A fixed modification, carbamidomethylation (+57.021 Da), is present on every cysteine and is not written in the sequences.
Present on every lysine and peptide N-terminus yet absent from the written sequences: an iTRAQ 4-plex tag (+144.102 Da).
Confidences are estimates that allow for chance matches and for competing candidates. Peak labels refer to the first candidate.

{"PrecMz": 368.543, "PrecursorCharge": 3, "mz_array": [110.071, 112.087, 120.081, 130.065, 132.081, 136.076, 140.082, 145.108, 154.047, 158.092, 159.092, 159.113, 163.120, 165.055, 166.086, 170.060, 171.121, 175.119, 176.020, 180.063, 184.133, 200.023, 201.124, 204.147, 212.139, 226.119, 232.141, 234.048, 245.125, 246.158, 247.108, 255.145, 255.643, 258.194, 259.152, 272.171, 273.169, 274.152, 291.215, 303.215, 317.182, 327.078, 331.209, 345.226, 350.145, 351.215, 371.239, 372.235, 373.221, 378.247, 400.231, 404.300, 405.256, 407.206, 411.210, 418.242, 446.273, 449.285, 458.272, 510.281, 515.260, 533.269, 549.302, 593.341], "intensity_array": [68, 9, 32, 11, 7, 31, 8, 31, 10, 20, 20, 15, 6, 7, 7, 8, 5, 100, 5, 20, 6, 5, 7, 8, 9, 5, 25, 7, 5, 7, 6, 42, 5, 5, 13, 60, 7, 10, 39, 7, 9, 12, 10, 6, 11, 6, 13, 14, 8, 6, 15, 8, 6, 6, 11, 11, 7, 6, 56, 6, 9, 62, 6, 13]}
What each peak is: 175.119 y1; 533.269 b4; 272.171 y2; 458.272 y4; 255.145 y2-NH3; 145.108 whole tag; 232.141 b1; 158.092 y1-NH3; 400.231 b3-H2O; 371.239 y3; 418.242 b3; 331.209 b2; 112.087 immonium R-NH3; 515.260 b4-H2O; 204.147 a1; 303.215 a2; 201.124 internal-LS
Interpretation: SVSDLSVPR (secure, 99%)
Molecular formula: C44[13C]3H82N13[15N]O16
Calculated monoisotopic mass: 1102.6104 Da
Intensity explained: 48%
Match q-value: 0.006
Protein match: Mitochondrial carnitine/acylcarnitine carrier protein (Slc25a20, Q9Z2Z6)
Protein positions: 203-211
Taxon: Mus musculus
Observed mass: 1102.607 Da
Order not shown by the fragments: none

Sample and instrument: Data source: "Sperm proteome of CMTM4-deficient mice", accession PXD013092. This one is from Mus musculus. Experimental condition: material: sperm; itraq mix: Cmtm4 knockout and wild type. Protein cleavage by trypsin. Which instrument? Q Exactive.